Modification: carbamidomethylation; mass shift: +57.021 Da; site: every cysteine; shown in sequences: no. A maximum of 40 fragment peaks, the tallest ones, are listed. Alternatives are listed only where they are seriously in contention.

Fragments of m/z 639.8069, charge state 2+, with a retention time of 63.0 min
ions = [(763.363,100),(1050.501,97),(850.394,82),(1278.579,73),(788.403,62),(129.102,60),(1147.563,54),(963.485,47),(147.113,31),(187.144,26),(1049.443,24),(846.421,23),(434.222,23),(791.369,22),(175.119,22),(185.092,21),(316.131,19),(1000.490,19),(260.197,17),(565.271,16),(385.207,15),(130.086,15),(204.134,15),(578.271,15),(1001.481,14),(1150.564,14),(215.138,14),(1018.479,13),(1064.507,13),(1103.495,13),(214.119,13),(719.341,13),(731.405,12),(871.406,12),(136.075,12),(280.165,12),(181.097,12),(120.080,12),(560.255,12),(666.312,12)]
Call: MPSLSPTMTEGK
Match probability: 99%
Competing matches: none close
Mods: none
Formula: C53H91N13O19S2
Calculated mass: 1277.5996 Da
Error: -0.2 ppm
Share of listed intensity explained: 54%
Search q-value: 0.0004
Measured neutral mass: 1277.599 Da
Order not fixed by the main ion series: T7-M8, T9-E10
Peak identities:
147.11	y1
204.13	y2
434.22	y4
666.31	y6
763.36	y7
850.39	y8
963.49	y9
1050.50	y10
1147.56	y11
316.13	b3
129.10	y1-H2O
130.09	y1-NH3
185.09	int PS
385.21	int PSLS

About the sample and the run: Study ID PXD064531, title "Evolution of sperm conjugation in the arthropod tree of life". Sample conditions: organism: Lepyronia quadrangularis; material: spermatostyles (pooled from several males); extract: SDS-PAGE gel slice, in-gel tryptic digest; fraction: gel slice 2. Protease used: trypsin. Acquired on Orbitrap Fusion Lumos.